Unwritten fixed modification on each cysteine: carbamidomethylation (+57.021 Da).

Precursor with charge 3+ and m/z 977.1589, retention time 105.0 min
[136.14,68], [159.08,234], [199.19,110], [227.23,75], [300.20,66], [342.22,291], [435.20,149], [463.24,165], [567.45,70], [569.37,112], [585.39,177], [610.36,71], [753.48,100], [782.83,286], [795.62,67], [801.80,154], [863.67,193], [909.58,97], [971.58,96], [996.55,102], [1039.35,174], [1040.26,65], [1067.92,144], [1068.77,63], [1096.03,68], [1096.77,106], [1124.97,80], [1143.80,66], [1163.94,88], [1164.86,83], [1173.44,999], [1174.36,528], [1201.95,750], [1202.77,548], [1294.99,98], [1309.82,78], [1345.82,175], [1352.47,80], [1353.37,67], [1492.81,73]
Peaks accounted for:
159.08 → immonium W
199.19 → a2
227.23 → b2
342.22 → b3
567.45 → b5-H2O
569.37 → y5
585.39 → b5
753.48 → b15^2
782.83 → y24^3
795.62 → y7
801.80 → y25^3 or b16-H2O^2
863.67 → y26^3
971.58 → p-H2O^3
1039.35 → y20^2
1067.92 → y21^2 or b22^2
1096.03 → y22^2
1124.97 → y23^2 or b23^2
1173.44 → y24^2
1201.95 → y25^2
1294.99 → y26^2
1309.82 → y13
1352.47 → y27^2
Leading candidate: (+42.01)-ALDWGPGGGPDLIVDDGGDATLLIHEGVK
Match confidence: very low

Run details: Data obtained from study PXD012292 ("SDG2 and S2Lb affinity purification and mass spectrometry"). The sample is from Arabidopsis thaliana. The sample: material: seedlings; time: 10 days old. Protease: trypsin. MS/MS acquired on Orbitrap Fusion. Fragment m/z values are accurate only to about 0.5.